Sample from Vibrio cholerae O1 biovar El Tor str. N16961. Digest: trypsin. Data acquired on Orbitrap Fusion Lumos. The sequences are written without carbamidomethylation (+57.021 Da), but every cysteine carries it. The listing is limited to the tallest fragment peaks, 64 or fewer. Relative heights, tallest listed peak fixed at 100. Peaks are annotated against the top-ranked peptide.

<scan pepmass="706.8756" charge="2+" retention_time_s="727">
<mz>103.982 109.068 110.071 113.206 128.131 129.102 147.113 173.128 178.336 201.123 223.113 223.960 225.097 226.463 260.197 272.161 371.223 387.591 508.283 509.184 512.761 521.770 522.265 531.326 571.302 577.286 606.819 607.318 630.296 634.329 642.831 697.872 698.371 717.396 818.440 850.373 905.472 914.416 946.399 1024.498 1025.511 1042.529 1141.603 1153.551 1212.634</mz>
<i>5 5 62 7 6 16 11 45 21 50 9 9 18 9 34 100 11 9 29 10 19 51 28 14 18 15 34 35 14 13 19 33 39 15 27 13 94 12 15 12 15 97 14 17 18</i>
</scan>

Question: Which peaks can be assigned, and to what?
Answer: 110.071: immonium H, 129.102: y1-H2O, 147.113: y1, 173.128: a2, 201.123: b2, 225.097: int(HS), 260.197: y2, 272.161: b3, 371.223: b4, 508.283: b5, 512.761: y9-H2O++, 521.770: y9++, 531.326: y4, 571.302: y10++, 577.286: b11++, 606.819: y11++, 607.318: y11++ isotope, 697.872: prec-H2O++, 698.371: prec-NH3++, 717.396: y6, 818.440: y7, 905.472: y8, 1025.511: y9-NH3, 1042.529: y9, 1141.603: y10, 1153.551: b11, 1212.634: y11

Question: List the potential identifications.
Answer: {"TVAVHSTADRDLK": "firm"}